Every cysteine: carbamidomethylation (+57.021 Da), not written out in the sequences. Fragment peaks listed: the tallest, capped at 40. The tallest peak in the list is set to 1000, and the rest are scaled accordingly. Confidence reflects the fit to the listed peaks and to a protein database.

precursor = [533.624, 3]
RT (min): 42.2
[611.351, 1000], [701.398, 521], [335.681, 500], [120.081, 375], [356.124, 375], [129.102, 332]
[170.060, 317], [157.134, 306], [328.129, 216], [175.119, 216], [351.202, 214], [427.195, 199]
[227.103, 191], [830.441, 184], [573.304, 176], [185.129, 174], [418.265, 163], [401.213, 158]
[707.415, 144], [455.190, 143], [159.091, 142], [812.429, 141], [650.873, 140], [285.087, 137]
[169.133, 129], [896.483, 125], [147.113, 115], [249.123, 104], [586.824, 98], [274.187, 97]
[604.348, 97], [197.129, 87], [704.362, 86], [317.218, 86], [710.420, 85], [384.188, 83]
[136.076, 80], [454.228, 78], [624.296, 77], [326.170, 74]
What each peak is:
mz,ion
147.113,y1 +K
317.218,y3 +GI
418.265,y4 +T
604.348,y5 +W
701.398,y6 +P
351.202,y6²⁺
830.441,y7 +E
573.304,b5
335.681,b6²⁺ +P
129.102,y1-H2O
812.429,y7-H2O
326.170,int(EPV)
120.081,Imm-F
159.091,Imm-W
ID: FKAPEPVEPWTGIK, 99%
Modifications: none | Intensity explained: 39% | Source protein: Carboxylesterase type B domain-containing protein (PSYICH_LOCUS13980, A0A9P0D7M9) | Location: 69-82 | Protein's organism: Psylliodes chrysocephalus | Residues whose order the peaks leave open: F1-E5, G12-I13

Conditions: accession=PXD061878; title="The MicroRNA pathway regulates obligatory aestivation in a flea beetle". Taxonomy: Psylliodes chrysocephalus. Whole bodies of four females pooled, urea/thiourea extraction, chloroform/methanol precipitation, trypsin digestion in RapiGest, C18 StageTip cleanup; nano-LC reversed phase on Q Exactive HF, data-dependent top-10 HCD, label-free quantification in MaxQuant. Recorded for this sample: material: whole body, adult females (pool of 4). Proteins were subjected to digestion with trypsin. Fragmented using HCD.